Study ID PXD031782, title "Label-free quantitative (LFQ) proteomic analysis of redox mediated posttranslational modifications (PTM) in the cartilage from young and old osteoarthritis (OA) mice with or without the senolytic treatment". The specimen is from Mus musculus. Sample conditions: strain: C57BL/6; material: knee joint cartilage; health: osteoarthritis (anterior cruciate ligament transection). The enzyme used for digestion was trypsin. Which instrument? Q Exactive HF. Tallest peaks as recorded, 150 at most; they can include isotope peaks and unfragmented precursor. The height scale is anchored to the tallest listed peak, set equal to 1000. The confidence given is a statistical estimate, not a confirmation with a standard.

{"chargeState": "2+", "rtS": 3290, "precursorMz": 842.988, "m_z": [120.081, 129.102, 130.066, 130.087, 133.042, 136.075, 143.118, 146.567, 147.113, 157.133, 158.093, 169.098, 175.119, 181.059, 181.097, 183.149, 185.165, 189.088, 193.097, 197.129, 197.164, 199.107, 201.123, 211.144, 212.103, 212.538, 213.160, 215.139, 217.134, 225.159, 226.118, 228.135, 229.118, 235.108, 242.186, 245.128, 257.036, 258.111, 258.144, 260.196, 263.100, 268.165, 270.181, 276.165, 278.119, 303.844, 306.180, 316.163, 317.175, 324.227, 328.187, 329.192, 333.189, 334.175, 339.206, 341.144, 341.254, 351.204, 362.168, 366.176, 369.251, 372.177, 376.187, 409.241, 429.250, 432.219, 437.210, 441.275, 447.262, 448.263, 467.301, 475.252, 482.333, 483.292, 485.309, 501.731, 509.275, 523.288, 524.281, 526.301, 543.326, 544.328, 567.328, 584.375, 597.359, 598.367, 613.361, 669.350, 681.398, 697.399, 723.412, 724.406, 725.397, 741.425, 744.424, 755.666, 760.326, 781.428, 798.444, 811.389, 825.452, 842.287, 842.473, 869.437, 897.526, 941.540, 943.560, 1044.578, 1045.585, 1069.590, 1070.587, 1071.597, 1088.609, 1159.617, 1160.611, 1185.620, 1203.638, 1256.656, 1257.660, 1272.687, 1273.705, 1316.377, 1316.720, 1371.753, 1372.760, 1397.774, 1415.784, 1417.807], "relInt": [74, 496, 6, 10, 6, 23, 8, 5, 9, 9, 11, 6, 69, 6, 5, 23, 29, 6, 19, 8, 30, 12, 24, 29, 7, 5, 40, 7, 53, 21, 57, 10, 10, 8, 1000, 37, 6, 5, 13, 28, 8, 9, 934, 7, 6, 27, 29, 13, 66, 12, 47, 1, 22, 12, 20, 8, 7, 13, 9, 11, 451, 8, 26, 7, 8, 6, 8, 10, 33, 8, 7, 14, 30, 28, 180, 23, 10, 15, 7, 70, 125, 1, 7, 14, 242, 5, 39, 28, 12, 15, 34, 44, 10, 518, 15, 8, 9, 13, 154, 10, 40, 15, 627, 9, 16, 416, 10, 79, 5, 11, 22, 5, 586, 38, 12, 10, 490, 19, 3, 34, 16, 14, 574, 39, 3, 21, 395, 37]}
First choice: (cam)-VLVLDFVTPTPLGTR
Conf.: medium
Neutral mass: 1683.961 Da
Peaks accounted for:
175.119: y_1
276.165: y_2
333.189: y_3
543.326: y_5
741.425: y_7
941.540: y_9
1088.609: y_10
1203.638: y_11
1316.720: y_12
1415.784: y_13
270.181: b_2
369.251: b_3
482.333: b_4
597.359: b_5
744.424: b_6
158.093: y_1-NH3
316.163: y_3-NH3
429.250: y_4-NH3
526.301: y_5-NH3
723.412: y_7-H2O
724.406: y_7-NH3
825.452: y_8-NH3
1070.587: y_10-H2O
1185.620: y_11-H2O
1397.774: y_13-H2O
129.102: a_1
242.186: a_2
341.254: a_3
181.097: int. TP-H2O
183.149: int. PL-CO
185.165: int. LV-CO
199.107: int. TP
201.123: int. VT
211.144: int. PL
213.160: int. LV
229.118: int. LD
268.165: int. PLG
328.187: int. VLD
362.168: int. DFV
376.187: int. LDF
475.252: int. VLDF
120.081: imm. F
329.192: int. VLD isotope
544.328: y_5 isotope
598.367: b_5 isotope
1071.597: y_10-H2O isotope